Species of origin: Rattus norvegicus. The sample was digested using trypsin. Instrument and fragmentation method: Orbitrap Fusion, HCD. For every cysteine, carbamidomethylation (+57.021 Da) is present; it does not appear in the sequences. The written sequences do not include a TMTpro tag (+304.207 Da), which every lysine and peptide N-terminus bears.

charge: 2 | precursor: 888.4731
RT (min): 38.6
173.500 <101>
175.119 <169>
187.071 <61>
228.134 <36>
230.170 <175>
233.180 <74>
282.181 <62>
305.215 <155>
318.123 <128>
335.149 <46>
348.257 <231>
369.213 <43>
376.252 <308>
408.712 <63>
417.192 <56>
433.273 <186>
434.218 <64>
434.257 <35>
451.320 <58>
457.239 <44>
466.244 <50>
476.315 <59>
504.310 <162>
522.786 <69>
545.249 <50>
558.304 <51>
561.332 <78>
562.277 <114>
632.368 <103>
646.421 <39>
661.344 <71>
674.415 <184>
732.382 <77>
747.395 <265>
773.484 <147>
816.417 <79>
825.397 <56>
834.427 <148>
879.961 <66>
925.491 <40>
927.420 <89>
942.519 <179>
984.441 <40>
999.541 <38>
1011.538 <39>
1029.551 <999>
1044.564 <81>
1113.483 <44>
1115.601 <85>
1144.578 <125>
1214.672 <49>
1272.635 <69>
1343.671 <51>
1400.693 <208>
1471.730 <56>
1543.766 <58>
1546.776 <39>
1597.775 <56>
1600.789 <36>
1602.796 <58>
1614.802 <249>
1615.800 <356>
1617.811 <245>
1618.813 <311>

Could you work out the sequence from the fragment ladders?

The precursor sits at m/z 888.4731 with charge 2+, so the neutral mass is 1774.932 Da.

y series, read from the C-terminus, beginning at water plus a proton (19.018):
y1 175.119: +156.101 = R
y2 335.149: +160.030 = C(+57.02)
y3 434.218: +99.069 = V
y4 562.277: +128.059 = Q
y5 661.344: +99.067 = V
y6 732.382: +71.038 = A
y8 942.519: +210.137 = a gap that fits L/I + P (order open)
y9 1029.551: +87.032 = S
y10 1144.578: +115.027 = D
y11 1272.635: +128.057 = Q
y12 1343.671: +71.036 = A
y13 1400.693: +57.022 = G
From the end of the y ladder to the whole peptide (MH+): 375.25 = A with the terminal +304.21

In the b series, reading runs from the N-terminus and begins at a proton (1.007):
b1 376.252: +375.245 = A with the terminal +304.21
b2 433.273: +57.021 = G
b3 504.310: +71.037 = A
b4 632.368: +128.058 = Q
b5 747.395: +115.027 = D
b6 834.427: +87.032 = S
b8 1044.564: +210.137 = a gap that fits L/I + P (order open)
b9 1115.601: +71.037 = A
b10 1214.672: +99.071 = V

So far the sequence reads AGAQDS[210.137]AVQVCR, with masses in place of the unread parts.

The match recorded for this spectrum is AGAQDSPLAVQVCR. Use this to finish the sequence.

210.137 = PL (calculated 210.137)
Whole peptide: calculated 1774.932 Da, measured 1774.932.

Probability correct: 0.99
Identified fragments:
175.119  y(1)
228.134  int. VQ
282.181  int. PLA
305.215  intact tag
318.123  y(2)-NH3
335.149  y(2)
348.257  a(1)
369.213  int. SPLA
376.252  b(1)
417.192  y(3)-NH3
433.273  b(2)
434.218  y(3)
476.315  a(3)
504.310  b(3)
545.249  y(4)-NH3
562.277  y(4)
632.368  b(4)
661.344  y(5)
732.382  y(6)
747.395  b(5)
816.417  b(6)-H2O
834.427  b(6)
879.961  precursor-NH3++
925.491  y(8)-NH3
942.519  y(8)
1011.538  y(9)-H2O
1029.551  y(9)
1044.564  b(8)
1115.601  b(9)
1144.578  y(10)
1214.672  b(10)
1272.635  y(11)
1343.671  y(12)
1400.693  y(13)